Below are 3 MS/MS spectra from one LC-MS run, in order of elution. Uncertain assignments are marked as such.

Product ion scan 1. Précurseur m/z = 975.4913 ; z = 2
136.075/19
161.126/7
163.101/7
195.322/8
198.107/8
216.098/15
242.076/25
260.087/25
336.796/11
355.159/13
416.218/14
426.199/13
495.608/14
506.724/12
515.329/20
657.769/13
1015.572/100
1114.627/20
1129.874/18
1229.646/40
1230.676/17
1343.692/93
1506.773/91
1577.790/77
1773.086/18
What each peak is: 136.075 (imm(Y)), 242.076 (b3-H2O), 260.087 (b3), 355.159 (b4-H2O), 426.199 (b5-H2O), 515.329 (y4), 1015.572 (y8), 1114.627 (y9), 1229.646 (y10), 1343.692 (y11), 1506.773 (y12), 1577.790 (y13)
Ranking:
#1 N(+0.98)GSIAYNDVSNLWNIIR, 0.90
Backbone bonds with an ion: 8 of 16

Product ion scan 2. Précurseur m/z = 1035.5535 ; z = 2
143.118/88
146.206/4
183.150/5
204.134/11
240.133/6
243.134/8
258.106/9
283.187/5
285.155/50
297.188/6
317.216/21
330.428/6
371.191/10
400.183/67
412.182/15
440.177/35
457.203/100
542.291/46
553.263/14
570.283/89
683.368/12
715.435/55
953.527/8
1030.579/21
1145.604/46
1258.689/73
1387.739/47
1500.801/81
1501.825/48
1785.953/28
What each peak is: 143.118 (a1), 204.134 (y2), 243.134 (int. LE), 285.155 (b2), 317.216 (y3), 400.183 (b3), 440.177 (b4-NH3), 457.203 (b4), 542.291 (a5), 553.263 (b5-NH3), 570.283 (b5), 683.368 (b6), 715.435 (y7), 1030.579 (y10), 1145.604 (y11), 1258.689 (y12), 1387.739 (y13), 1500.801 (y14), 1785.953 (y17)
Ranking:
#1 (+57.02)-INDGILELDESVGELVLGK, 0.60

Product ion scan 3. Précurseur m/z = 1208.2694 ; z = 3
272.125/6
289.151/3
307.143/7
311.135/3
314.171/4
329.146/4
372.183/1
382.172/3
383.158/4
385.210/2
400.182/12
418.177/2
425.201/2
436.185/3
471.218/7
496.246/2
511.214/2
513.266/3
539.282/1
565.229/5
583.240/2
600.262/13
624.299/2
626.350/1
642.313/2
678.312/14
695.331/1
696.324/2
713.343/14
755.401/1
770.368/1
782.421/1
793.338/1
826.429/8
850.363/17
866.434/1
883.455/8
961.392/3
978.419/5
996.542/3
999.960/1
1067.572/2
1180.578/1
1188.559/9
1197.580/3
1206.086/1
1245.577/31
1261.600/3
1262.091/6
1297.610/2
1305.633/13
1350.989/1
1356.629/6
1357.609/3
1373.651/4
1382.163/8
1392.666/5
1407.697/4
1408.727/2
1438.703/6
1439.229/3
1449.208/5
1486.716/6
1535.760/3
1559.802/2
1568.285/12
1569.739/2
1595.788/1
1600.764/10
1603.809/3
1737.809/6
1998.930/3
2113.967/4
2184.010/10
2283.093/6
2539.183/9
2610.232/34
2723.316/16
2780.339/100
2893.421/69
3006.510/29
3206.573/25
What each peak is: 307.143 (y2), 418.177 (y3-H2O), 436.185 (y3), 565.229 (y4), 678.312 (y5), 793.338 (y6), 826.429 (b16++), 850.363 (y7), 883.455 (b17++), 961.392 (y8-NH3), 978.419 (y8), 1188.559 (y10), 1245.577 (y11), 1486.716 (y13)
Ranking:
#1 AN(+0.98)AQAEILNLAKQVADNFHSIQGPIQGDLEEC(+57.02)K, 0.35
#2 ANAQAEILN(+0.98)LAKQVADNFHSIQGPIQGDLEEC(+57.02)K, 0.20
#3 ANAQAEILNLAKQVADN(+0.98)FHSIQGPIQGDLEEC(+57.02)K, 0.10
#4 ANAQAEILNLAKQ(+0.98)VADNFHSIQGPIQGDLEEC(+57.02)K, 0.05

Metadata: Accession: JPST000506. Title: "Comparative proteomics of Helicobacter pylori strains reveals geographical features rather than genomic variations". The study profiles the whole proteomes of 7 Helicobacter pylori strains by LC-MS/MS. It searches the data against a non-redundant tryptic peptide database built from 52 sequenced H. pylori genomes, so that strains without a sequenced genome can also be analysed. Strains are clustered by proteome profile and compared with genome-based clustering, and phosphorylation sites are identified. Sample conditions: organism: Helicobacter pylori. Cleaved with trypsin.